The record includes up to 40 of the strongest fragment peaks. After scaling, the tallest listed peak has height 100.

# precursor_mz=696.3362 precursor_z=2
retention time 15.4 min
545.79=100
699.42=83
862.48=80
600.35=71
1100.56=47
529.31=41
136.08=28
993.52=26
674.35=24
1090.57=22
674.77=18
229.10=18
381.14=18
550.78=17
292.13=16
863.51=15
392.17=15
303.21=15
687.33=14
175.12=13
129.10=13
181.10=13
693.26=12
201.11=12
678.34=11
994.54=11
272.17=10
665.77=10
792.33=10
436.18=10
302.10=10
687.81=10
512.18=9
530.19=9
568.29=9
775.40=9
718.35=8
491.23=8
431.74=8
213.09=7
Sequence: EGDPMYVAPEKR
Match confidence: near certain
Calculated mass: 1390.6551 Da | Bonds covered: 8 of 11 | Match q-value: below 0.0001 | Taxon: Cellulophaga lytica | Observed mass: 1390.658 Da
Peak assignments: 136.08 imm. Y; 175.12 y1; 201.11 int PM-CO; 213.09 int DP; 229.10 int PM; 302.10 b3; 303.21 y2; 381.14 b4-H2O; 392.17 int PMY; 431.74 y7²⁺; 491.23 int PMYV; 512.18 b5-H2O; 529.31 y4; 530.19 b5; 545.79 y9²⁺; 600.35 y5; 687.33 parent-H2O²⁺; 687.81 parent-NH3²⁺; 693.26 b6; 699.42 y6; 792.33 b7; 862.48 y7; 993.52 y8; 1090.57 y9

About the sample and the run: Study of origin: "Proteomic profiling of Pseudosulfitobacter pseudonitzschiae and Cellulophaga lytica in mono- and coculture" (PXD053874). Species listed for the study: Cellulophaga lytica and Pseudosulfitobacter pseudonitzschiae. Sample conditions: material: cells from agar colonies; medium: RMAR agar (1.2% agar). The protease here was trypsin. Acquired on Orbitrap Exploris 480 with HCD.